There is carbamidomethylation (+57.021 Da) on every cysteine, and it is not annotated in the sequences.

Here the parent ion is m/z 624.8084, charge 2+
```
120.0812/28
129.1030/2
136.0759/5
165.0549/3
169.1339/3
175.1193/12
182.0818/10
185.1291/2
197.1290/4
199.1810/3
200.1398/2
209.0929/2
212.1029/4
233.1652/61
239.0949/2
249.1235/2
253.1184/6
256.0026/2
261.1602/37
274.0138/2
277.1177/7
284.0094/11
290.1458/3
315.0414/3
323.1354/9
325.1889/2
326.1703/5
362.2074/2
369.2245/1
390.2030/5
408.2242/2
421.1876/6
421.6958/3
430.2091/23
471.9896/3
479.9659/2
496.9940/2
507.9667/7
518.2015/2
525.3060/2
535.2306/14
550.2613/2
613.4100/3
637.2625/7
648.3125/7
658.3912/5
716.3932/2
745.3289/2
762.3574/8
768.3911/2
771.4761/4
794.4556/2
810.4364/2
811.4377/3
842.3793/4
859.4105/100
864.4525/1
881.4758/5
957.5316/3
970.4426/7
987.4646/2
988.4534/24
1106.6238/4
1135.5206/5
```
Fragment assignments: 175.1193 = y1 +R, 290.1458 = y2 +D, 421.1876 = y3 +M, 535.2306 = y4 +N, 648.3125 = y5 +L, 762.3574 = y6 +N, 859.4105 = y7 +P, 430.2091 = y7(2+), 988.4534 = y8 +Q(deam), 1135.5206 = y9 +F, 261.1602 = b2 +LF, 390.2030 = b3 +Q(deam), 518.2015 = y4-17, 745.3289 = y6-17, 842.3793 = y7-17, 421.6958 = y7-17(2+), 970.4426 = y8-18, 233.1652 = a2, 362.2074 = a3, 212.1029 = int PN, 249.1235 = int FQ(deam)-28, 277.1177 = int FQ(deam), 325.1889 = int PNL, 120.0812 = F immonium
Candidate sequences: {"LFQ(deam)PNLNMDR": "high, 99%"}
Mods: deamidation on Q3
Theoretical neutral mass: 1247.5969 Da
Share of listed intensity explained: 72%
Bonds covered: 9 of 9
Measured neutral mass: 1247.602 Da

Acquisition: Biological source: Homo sapiens. Enzyme used for proteolysis: trypsin. Fragmented by HCD.